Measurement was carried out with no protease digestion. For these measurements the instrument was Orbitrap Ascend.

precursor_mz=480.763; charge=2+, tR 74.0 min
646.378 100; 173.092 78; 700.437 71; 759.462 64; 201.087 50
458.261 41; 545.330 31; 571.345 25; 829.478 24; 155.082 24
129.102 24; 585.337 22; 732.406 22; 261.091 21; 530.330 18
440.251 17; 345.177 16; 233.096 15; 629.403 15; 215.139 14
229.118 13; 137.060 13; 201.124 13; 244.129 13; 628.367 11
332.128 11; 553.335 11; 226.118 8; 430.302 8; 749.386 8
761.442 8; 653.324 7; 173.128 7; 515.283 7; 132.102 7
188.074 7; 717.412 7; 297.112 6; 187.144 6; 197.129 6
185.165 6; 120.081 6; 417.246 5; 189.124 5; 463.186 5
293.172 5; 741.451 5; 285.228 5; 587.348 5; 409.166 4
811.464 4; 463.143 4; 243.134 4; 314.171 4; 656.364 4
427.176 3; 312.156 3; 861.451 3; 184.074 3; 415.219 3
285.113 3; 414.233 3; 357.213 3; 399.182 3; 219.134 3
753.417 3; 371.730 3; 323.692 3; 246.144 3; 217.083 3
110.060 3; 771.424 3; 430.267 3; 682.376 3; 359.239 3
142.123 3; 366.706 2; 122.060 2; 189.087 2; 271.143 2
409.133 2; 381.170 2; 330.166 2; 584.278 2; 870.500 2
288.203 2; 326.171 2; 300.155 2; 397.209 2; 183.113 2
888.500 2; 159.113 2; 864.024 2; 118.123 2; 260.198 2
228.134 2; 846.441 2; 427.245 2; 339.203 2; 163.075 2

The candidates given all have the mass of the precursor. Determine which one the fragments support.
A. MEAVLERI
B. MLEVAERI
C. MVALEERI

A

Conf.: 0.99
Fragment assignments:
m/z 132.102: y1
m/z 233.096: a2
m/z 261.091: b2
m/z 288.203: y2
m/z 332.128: b3
m/z 415.219: b7 2+
m/z 417.246: y3
m/z 530.330: y4
m/z 629.403: y5
m/z 700.437: y6
m/z 811.464: y7-H2O
m/z 829.478: y7
Probably co-isolated: AEITDKLGL, 2+, precursor 480.27. Ions: y2 189.124, b2 201.087, b3 314.171, y4 430.302, y5 545.330, y6 646.378, y7 759.462, b7 771.424, y8 888.500